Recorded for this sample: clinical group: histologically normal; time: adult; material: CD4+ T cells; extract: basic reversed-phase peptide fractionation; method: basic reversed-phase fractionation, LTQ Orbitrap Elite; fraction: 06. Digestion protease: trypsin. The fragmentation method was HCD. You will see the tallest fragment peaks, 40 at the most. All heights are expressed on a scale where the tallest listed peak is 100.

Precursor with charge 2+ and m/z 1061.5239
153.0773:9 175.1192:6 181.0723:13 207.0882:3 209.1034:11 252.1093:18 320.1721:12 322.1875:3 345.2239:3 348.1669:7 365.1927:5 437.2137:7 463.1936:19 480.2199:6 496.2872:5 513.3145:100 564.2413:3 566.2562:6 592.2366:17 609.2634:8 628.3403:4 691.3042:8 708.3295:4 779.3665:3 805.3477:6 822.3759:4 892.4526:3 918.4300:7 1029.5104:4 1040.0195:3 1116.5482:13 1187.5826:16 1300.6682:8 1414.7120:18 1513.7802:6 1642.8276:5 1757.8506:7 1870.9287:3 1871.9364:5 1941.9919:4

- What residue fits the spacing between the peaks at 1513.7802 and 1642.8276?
  Difference 129.0474, in line with glutamate (E) (residue mass 129.0426).

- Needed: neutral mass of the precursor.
  M = (m/z − 1.00728) × 2 = 2121.033 Da.

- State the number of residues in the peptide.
  19 residues long.

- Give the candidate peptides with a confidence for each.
  (carb)-HALDEVNLASC(cam)QLDPAGLR (secure)

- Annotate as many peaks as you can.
  a1 153.0773, y1 175.1192, b1 181.0723, b2 252.1093, y3 345.2239, b3 365.1927, b4 480.2199, y5-17 496.2872, y5 513.3145, b5 609.2634, y6 628.3403, b6 708.3295, b7-17 805.3477, b7 822.3759, b8-17 918.4300, y9 1029.5104, y10 1116.5482, y11 1187.5826, y12 1300.6682, y13 1414.7120, y14 1513.7802, y15 1642.8276, y16 1757.8506, y17 1870.9287, y17 M+1 1871.9364

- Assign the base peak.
  The identity of the m/z 513.3145 peak is y5: the last 5 residues (PAGLR), charge 1+.

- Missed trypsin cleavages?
  Missed sites: 0.

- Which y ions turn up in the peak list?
  y1, y3, y5, y6, y9, y10, y11, y12, y13, y14, y15, y16 and y17.